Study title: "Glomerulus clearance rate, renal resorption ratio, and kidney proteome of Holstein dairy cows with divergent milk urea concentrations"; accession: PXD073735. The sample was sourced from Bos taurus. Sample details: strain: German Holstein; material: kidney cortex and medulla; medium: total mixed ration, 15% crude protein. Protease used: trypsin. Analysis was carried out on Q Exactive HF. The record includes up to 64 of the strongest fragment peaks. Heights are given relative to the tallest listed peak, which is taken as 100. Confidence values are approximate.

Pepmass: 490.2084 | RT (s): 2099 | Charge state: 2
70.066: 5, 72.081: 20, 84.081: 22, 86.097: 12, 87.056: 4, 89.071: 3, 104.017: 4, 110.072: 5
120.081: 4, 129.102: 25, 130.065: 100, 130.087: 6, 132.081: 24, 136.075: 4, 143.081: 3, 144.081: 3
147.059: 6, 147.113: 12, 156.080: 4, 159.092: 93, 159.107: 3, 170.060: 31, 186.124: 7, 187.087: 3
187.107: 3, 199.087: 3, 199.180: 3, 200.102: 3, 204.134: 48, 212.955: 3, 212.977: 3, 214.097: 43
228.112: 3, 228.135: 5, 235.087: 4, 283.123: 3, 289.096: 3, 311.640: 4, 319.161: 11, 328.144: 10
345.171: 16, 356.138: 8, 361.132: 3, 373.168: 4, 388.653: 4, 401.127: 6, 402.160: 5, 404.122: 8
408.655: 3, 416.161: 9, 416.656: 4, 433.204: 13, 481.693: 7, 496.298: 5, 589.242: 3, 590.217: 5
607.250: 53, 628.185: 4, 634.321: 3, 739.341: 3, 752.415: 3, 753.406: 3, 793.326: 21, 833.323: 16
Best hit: WWC(pam)NDGK (0.99)
Mods: propionamide on C3 | Chemical formula: C44H58N12O12S | Monoisotopic mass: 978.4018 Da | Intensity explained: 48% | Bond coverage: 6 of 6 | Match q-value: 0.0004 | Residues whose order the peaks leave open: none
Annotated peaks: y1 at 147.113, y2 at 204.134, y3 at 319.161, y4 at 433.204, y5 at 607.250, y6 at 793.326, b2 at 373.168, y1-H2O at 129.102, y1-NH3 at 130.087, y2-H2O at 186.124, y2-NH3 at 187.107, y5-H2O at 589.242, y5-NH3 at 590.217, y6-NH3^2 at 388.653, a2 at 345.171, p-NH3^2 at 481.693, internal C(pam)ND at 404.122, Imm-K-NH3 at 84.081, Imm-N at 87.056, Imm-W at 159.092